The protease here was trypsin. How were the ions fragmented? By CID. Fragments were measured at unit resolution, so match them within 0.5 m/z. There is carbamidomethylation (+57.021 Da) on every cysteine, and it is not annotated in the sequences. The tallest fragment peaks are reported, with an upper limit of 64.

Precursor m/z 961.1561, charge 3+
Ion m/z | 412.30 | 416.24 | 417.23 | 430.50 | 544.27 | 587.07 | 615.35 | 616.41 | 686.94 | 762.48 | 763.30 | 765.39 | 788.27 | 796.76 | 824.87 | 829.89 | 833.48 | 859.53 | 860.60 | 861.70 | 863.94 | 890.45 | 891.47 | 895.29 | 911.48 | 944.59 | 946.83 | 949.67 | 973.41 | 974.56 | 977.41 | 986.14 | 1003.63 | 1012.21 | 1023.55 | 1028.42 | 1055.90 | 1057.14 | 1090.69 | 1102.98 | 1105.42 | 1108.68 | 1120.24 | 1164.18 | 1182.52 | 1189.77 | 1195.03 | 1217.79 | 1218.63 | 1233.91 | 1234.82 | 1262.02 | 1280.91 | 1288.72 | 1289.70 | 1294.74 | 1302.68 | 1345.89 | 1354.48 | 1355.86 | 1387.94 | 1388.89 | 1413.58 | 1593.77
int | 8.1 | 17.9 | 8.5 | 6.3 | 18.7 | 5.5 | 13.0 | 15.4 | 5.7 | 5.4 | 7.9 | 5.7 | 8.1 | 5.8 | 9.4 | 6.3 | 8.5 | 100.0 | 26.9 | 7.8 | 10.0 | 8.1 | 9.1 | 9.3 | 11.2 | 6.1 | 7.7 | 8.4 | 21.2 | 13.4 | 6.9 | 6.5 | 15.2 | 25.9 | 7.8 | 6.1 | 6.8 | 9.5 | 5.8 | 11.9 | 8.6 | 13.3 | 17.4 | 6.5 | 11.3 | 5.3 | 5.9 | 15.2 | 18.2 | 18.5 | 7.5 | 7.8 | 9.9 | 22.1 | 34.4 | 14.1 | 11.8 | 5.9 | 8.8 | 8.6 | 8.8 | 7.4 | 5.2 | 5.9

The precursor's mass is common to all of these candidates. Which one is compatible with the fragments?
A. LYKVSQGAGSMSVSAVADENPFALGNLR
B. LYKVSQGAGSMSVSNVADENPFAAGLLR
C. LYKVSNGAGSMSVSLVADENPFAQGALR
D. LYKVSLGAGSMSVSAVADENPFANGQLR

C
Number of matched b and y ions: 4 for A, 5 for B, 24 for C and 8 for D.

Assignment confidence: near certain, 99%
Ion assignments:
416.24,y4
544.27,y5
615.35,y6
859.53,y8
430.50,y8^2
973.41,y9
1217.79,y11
1288.72,y12
1387.94,y13
1189.77,y24^2
833.48,b8
977.41,b10
1108.68,b11
1294.74,b13
1593.77,b16
1012.21,b20^2
1233.91,b24^2
1354.48,b27^2
1090.69,b11-H2O
949.67,a10
890.45,b9 or b18^2
860.60,y8+i
974.56,y9+i
1388.89,y13+i